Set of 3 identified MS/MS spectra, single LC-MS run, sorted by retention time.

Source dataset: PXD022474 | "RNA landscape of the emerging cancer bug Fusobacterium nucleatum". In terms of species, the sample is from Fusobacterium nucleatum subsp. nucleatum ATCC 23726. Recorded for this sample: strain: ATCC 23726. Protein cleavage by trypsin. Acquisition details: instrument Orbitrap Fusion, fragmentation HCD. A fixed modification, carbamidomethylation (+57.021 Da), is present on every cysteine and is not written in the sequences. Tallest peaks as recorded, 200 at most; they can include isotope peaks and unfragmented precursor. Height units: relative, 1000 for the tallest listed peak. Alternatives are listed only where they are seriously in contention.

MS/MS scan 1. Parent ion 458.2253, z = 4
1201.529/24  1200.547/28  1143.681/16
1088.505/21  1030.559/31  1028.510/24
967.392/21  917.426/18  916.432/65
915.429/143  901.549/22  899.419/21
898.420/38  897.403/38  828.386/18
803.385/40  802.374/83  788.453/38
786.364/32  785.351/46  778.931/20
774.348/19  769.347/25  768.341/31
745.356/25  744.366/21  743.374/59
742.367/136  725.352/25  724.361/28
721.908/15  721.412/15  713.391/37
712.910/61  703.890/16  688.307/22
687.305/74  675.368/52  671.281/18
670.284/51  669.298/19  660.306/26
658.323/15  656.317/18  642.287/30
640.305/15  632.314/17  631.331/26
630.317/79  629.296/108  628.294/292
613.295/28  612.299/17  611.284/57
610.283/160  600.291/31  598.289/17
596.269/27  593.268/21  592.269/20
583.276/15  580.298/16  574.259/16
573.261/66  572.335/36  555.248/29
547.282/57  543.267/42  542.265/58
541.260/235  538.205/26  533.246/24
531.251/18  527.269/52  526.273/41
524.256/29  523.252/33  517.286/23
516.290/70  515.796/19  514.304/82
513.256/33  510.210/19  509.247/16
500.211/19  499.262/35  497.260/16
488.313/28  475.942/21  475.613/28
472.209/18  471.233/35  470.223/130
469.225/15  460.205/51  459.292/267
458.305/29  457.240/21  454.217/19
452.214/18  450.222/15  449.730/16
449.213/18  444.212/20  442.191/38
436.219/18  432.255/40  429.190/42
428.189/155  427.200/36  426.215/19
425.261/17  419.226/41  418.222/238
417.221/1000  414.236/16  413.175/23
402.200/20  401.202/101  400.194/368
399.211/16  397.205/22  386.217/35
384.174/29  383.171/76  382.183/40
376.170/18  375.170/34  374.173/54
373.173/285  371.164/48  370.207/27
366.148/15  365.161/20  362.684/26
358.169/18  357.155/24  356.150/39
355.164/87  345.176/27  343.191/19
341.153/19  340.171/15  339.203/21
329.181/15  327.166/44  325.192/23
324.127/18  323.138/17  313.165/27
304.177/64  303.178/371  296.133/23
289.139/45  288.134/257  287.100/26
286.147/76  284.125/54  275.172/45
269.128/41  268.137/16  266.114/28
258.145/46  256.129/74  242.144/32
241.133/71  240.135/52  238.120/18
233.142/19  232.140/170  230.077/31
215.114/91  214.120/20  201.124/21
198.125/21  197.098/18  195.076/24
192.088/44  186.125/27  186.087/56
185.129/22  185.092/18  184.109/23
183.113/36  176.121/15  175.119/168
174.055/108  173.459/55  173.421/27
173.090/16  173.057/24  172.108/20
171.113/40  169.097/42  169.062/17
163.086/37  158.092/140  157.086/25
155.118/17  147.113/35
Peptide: KEDPASPW[Trp->Kynurenin]LGDNVNAGR
Confidence in the match: fairly high, 90%
Competing matches: none in contention
Theoretical neutral mass: 1828.8704 Da
Bond coverage: 15 of 16
Organism: Fusobacterium nucleatum
Precursor neutral mass: 1828.872 Da
Explained peaks: 158.092 is y1-17 | 169.097 is internal-PA | 171.113 is internal-LG | 173.057 is internal-GD | 175.119 is y1 | 176.121 is y1 13C | 185.092 is internal-SP | 186.087 is internal-NA | 186.125 is internal-NV-28 | 214.120 is internal-NV | 215.114 is y2-17 | 230.077 is internal-DN | 232.140 is y2 | 233.142 is y2 13C | 238.120 is internal-PAS-18 | 240.135 is b2-18 | 256.129 is internal-PAS | 258.145 is b2 | 284.125 is internal-DPA | 286.147 is y3-17 | 287.100 is internal-GDN | 288.134 is internal-PW[Trp->Kynurenin] | 289.139 is internal-PW[Trp->Kynurenin] 13C | 303.178 is y3 | 345.176 is a3 | 355.164 is b3-18 | 356.150 is b3-17 | 373.173 is b3 | 374.173 is b3 13C | 399.211 is y4-18 | 400.194 is y4-17 | 417.221 is y4 | 418.222 is y4 13C | 419.226 is y4 13C2 | 449.213 is b8-18^2 | 449.730 is y9-17^2 | 452.214 is b4-18 | 470.223 is b4 | 499.262 is y5-17 | 516.290 is y5 | 523.252 is b5-18 | 541.260 is b5 | 542.265 is b5 13C | 543.267 is b5 13C2 | 592.269 is b11-17^2 | 610.283 is b6-18 | 611.284 is b6-18 13C | 613.295 is y6-17 | 628.294 is b6 | 629.296 is b6 13C | 687.305 is internal-PW[Trp->Kynurenin]LGDN | 688.307 is internal-PW[Trp->Kynurenin]LGDN 13C | 725.352 is b7 | 745.356 is y7 | 785.351 is y8-17 | 802.374 is y8 | 803.385 is y8 13C | 828.386 is b16^2 | 897.403 is b8-18 | 915.429 is b8 | 916.432 is b8 13C | 1028.510 is b9 | 1088.505 is y10-17 | 1200.547 is b11

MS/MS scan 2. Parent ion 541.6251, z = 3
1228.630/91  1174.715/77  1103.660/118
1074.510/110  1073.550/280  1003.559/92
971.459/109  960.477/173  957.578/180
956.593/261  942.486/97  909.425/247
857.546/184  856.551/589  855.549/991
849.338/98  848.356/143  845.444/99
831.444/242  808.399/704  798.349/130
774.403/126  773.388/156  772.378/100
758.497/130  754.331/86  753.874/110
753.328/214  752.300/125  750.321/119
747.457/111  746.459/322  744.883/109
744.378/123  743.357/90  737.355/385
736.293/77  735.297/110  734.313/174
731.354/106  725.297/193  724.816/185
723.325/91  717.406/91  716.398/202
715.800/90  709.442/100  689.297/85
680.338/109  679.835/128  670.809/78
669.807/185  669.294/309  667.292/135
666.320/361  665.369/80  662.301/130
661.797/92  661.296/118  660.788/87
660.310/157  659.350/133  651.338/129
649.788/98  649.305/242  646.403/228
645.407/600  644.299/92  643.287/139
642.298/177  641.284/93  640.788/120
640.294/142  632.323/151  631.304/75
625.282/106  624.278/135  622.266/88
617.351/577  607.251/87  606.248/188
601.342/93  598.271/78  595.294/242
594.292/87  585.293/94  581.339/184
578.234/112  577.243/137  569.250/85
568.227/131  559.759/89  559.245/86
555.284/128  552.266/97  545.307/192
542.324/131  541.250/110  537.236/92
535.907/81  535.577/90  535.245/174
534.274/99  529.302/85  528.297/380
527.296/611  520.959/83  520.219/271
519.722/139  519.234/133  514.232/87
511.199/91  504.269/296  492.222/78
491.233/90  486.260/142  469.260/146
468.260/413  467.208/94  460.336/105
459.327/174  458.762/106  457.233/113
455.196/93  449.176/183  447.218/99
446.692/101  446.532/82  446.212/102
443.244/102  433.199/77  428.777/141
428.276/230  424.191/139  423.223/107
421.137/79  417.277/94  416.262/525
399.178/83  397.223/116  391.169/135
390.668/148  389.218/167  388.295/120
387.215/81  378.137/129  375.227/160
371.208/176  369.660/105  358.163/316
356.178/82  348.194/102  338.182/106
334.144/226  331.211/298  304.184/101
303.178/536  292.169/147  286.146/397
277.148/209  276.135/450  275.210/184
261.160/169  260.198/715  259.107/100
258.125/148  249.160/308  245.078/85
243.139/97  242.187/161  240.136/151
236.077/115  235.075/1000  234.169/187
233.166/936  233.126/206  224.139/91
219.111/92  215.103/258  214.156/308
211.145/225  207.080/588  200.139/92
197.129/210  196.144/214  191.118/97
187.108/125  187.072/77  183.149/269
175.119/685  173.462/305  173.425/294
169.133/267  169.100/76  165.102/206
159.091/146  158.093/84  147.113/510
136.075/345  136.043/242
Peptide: AM[Dioxidation]VDAFTPIWALKK
Confidence in the match: fairly high, 85%
Competing matches: something unlisted, very low, 15%
Theoretical neutral mass: 1621.8538 Da
Bond coverage: 12 of 13
Organism: Fusobacterium nucleatum
Precursor neutral mass: 1621.853 Da
Explained peaks: 147.113 is y1 | 159.091 is imm(W) | 207.080 is a2 | 235.075 is b2 | 236.077 is b2 13C | 275.210 is y2 | 334.144 is b3 | 388.295 is y3 | 428.276 is y7^2 | 428.777 is y7^2 13C | 449.176 is b4 | 459.327 is y4 | 645.407 is y5 | 750.321 is b7-18 | 758.497 is y6 | 855.549 is y7 | 856.551 is y7 13C | 956.593 is y8 | 1103.660 is y9 | 1174.715 is y10

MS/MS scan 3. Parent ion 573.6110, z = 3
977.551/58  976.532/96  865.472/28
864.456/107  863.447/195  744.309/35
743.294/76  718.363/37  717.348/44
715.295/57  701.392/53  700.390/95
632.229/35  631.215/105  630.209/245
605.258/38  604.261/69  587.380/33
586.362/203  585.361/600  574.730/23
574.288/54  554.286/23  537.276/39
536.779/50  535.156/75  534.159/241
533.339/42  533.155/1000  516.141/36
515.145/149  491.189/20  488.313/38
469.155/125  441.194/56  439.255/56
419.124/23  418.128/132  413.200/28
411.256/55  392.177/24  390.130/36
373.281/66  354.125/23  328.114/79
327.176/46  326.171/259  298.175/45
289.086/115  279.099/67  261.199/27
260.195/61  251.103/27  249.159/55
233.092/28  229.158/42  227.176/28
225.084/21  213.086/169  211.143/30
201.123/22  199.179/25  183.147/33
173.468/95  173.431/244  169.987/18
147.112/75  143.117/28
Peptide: [Acetyl]-MDEDPLLYDPDIIK
Confidence in the match: fairly high, 90%
Competing matches: none in contention
Theoretical neutral mass: 1717.8121 Da
Bond coverage: 12 of 13
Organism: Fusobacterium nucleatum
Precursor neutral mass: 1717.811 Da
Explained peaks: 147.112 is y1 | 199.179 is internal-LL-28 | 211.143 is internal-PL | 213.086 is internal-DP | 227.176 is internal-LL | 251.103 is internal-YD-28 | 260.195 is y2 | 261.199 is y2 13C | 279.099 is internal-YD | 289.086 is b2 | 326.171 is internal-DPL | 327.176 is internal-DPL 13C | 328.114 is internal-DPD | 373.281 is y3 | 390.130 is a3 | 418.128 is b3 | 439.255 is internal-DPLL | 488.313 is y4 | 515.145 is b4-18 | 533.155 is b4 | 534.159 is b4 13C | 585.361 is y5 | 586.362 is y5 13C | 630.209 is b5 | 631.215 is b5 13C | 700.390 is y6 | 701.392 is y6 13C | 715.295 is a6 | 743.294 is b6 | 863.447 is y7 | 864.456 is y7 13C | 976.532 is y8